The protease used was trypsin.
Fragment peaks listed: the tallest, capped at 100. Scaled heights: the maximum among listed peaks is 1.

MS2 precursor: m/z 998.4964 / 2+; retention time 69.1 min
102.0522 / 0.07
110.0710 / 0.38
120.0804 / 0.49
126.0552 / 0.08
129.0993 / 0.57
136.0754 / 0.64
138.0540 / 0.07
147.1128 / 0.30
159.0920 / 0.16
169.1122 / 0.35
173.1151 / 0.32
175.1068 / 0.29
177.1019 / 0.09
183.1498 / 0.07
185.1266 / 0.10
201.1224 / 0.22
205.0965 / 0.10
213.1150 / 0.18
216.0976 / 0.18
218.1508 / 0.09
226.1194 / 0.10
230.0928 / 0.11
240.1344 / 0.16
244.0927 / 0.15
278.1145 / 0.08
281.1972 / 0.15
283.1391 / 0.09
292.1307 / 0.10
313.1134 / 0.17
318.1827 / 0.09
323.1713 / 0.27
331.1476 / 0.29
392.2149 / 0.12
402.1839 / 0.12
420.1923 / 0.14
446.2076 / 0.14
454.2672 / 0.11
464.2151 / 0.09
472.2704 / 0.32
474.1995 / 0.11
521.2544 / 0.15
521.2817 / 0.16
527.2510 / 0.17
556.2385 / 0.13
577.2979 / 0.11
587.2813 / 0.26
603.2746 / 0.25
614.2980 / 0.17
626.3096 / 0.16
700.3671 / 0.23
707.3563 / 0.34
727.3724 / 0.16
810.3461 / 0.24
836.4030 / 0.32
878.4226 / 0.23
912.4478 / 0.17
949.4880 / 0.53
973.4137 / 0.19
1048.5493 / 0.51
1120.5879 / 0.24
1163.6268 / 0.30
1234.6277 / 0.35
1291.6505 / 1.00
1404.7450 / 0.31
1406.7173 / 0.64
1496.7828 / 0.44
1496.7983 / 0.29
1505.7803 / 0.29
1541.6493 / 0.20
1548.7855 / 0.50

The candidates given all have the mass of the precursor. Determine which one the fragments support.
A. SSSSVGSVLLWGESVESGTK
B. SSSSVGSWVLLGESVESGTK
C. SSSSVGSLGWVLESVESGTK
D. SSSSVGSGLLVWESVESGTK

SSSSVGSLGWVLESVESGTK, candidate C. Series b and y, matched ions: 7 for A, 7 for B, 11 for C and 8 for D.

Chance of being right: 99%
Assignments:
1291.65	y12
949.49	y9
1048.55	y10
1548.79	y15
1234.63	y11
707.36	y7
836.40	y8
1404.75	y13
147.11	y1
159.09	Imm-W
244.09	b3-H2O
521.25	y5
392.21	y4